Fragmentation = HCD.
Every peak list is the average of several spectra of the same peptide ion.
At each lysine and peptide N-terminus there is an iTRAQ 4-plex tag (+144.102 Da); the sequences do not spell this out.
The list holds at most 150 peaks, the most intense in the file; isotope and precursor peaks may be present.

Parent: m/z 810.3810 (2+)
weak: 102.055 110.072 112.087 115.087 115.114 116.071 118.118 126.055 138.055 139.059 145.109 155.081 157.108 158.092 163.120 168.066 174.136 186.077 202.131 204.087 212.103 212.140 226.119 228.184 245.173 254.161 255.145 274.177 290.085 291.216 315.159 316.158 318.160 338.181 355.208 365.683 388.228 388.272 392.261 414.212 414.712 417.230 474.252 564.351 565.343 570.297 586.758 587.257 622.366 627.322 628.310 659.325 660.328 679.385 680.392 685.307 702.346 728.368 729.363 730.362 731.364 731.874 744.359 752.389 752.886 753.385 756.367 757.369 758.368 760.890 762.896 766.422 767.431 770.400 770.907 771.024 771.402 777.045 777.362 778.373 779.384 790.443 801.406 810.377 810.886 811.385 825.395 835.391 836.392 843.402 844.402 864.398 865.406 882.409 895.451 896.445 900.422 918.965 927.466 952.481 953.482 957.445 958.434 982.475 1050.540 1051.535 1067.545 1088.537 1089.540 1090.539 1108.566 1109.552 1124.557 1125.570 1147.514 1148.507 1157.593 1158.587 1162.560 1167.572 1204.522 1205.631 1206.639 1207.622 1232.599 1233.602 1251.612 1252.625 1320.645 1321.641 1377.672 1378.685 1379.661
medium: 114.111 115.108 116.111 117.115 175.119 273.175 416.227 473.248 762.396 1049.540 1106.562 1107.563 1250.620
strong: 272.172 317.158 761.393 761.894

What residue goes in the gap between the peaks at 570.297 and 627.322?
The peaks are 57.025 apart, matching glycine (G) with residue mass 57.021.

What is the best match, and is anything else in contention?
* GDVGPGESGGPLT(ph)PR 99%

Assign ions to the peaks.
102.055 is imm. E; 112.087 is imm. R-17; 114.111 is reporter; 115.108 is reporter; 115.114 is reporter; 116.111 is reporter; 117.115 is reporter; 118.118 is reporter+i; 145.109 is intact tag; 155.081 is internal GP; 157.108 is y1-18; 158.092 is y1-17; 174.136 is a1; 175.119 is y1; 202.131 is b1; 212.103 is internal GPG; 254.161 is y2-18; 255.145 is y2-17; 272.172 is y2; 273.175 is y2+i; 274.177 is y2+2i; 317.158 is b2; 318.160 is b2+i; 355.208 is y3-98; 388.228 is a3; 416.227 is b3; 417.230 is b3+i; 473.248 is b4; 474.252 is b4+i; 565.343 is y5-98; 570.297 is b5; 622.366 is y6-98; 627.322 is b6; 679.385 is y7-98; 680.392 is y7-98+i; 728.368 is a7; 729.363 is a7+i; 756.367 is b7; 757.369 is b7+i; 758.368 is b7+2i; 761.393 is prec-98(2+); 761.894 is prec-98(2+)+i; 762.396 is prec-98(2+)+2i; 762.896 is prec-98(2+)+3i; 766.422 is y8-98; 767.431 is y8-98+i; 777.362 is y7; 810.377 is prec(2+); 810.886 is prec(2+)+i; 811.385 is prec(2+)+2i; 825.395 is b8-18; 843.402 is b8; 844.402 is b8+i; 864.398 is y8; 865.406 is y8+i; 882.409 is b9-18; 900.422 is b9; 952.481 is y10-98; 953.482 is y10-98+i; 957.445 is b10; 958.434 is b10+i; 1049.540 is y11-98; 1050.540 is y11-98+i; 1051.535 is y11-98+2i; 1106.562 is y12-98; 1107.563 is y12-98+i; 1108.566 is y12-98+2i; 1109.552 is y12-98+3i; 1147.514 is y11; 1148.507 is y11+i; 1167.572 is b12; 1205.631 is y13-98; 1206.639 is y13-98+i; 1250.620 is b13-98; 1251.612 is b13-98+i; 1252.625 is b13-98+2i; 1320.645 is y14-98; 1321.641 is y14-98+i

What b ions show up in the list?
b1, b2, b3, b4, b5, b6, b7, b8, b9, b10 and b12.

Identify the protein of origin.
ETS domain-containing transcription factor ERF (Erf, P70459), residues 517 to 531.

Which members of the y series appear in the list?
y1, y2, y7, y8 and y11.